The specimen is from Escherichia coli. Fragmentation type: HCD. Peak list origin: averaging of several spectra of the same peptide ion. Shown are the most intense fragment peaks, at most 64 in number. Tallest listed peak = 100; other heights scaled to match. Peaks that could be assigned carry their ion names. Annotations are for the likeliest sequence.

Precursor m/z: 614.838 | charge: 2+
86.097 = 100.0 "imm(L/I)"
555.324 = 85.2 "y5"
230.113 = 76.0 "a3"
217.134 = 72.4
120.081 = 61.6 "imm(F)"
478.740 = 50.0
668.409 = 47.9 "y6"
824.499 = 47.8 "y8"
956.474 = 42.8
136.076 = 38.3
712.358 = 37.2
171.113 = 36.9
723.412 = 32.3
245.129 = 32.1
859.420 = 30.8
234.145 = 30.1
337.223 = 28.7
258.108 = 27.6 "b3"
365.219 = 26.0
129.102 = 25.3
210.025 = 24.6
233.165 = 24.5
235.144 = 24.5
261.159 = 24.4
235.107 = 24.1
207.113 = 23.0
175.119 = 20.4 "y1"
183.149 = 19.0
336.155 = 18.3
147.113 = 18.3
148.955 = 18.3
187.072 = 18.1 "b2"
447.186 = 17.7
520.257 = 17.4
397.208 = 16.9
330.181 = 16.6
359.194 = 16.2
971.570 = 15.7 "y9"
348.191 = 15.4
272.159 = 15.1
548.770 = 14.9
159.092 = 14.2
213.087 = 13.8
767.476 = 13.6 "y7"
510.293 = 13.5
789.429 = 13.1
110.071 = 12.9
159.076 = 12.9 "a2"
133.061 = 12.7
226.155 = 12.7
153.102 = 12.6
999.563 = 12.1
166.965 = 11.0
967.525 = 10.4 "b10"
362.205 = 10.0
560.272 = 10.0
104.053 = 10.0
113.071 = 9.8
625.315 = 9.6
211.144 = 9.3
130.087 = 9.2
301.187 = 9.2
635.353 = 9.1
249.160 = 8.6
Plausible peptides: {"ADAFGVLPPVSR": 0.99}
Calculated monoisotopic mass: 1227.6612 Da; Bonds covered: 8 of 11; Protein match: Phosphoenolpyruvate carboxykinase (ATP) (pckA, P22259); Species: Escherichia coli; Stretches of unproven order: A1-D2, P8-V10